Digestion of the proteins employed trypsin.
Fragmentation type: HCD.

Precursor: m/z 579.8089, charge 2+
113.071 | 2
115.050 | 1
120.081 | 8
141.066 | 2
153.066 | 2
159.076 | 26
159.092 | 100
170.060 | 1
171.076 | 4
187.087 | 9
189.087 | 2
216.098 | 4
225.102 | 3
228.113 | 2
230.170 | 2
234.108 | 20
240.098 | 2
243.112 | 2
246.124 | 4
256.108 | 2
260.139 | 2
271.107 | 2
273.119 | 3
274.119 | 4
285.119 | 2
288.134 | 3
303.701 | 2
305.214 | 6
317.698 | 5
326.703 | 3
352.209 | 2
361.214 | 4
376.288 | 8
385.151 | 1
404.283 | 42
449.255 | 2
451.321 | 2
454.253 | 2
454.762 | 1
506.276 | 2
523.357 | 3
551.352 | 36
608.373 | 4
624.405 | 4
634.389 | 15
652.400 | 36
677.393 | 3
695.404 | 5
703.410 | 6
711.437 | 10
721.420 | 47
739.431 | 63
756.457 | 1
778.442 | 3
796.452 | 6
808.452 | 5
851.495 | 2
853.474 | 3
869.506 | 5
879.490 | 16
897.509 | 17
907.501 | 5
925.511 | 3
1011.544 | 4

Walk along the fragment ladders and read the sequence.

The 2+ precursor ion, m/z 579.8089, has neutral mass 1157.603 Da.

With a proton (1.007) as the starting point, the b ladder from the N-terminus reads:
b1 404.283: +403.276 = V with the terminal +304.21
b2 551.352: +147.069 = F
b3 652.400: +101.048 = T
b4 739.431: +87.031 = S
b5 925.511: +186.080 = W
What remains between the final b ion and the whole peptide (MH+, less water)? 215.09 = tentatively N + T, or Q + S, order unknown

Together the steps give [TMTpro]-VFTSW{215.09}, with each open stretch written as its mass.

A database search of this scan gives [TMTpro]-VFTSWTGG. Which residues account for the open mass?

Gap 215.09 -> TGG (215.091)
The whole peptide comes to 1157.604 Da, against 1157.603 measured.

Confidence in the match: very likely
Peak annotations:
imm(W): 159.092
b4: 739.431
b4-18: 721.420
b1: 404.283
b3: 652.400
b2: 551.352
internal TG: 159.076
y3: 234.108
b3-18: 634.389
a4: 711.437
a1: 376.288
imm(F): 120.081
tag ion: 305.214
b5-18: 907.501
y3-18: 216.098
internal TS-18: 171.076
internal SW-28: 246.124
a3: 624.405
internal SW: 274.119
b5: 925.511
a2: 523.357
internal WT: 288.134
internal TS: 189.087
internal TG-18: 141.066
internal WT-28: 260.139
internal SW-18: 256.108
y2-18: 115.050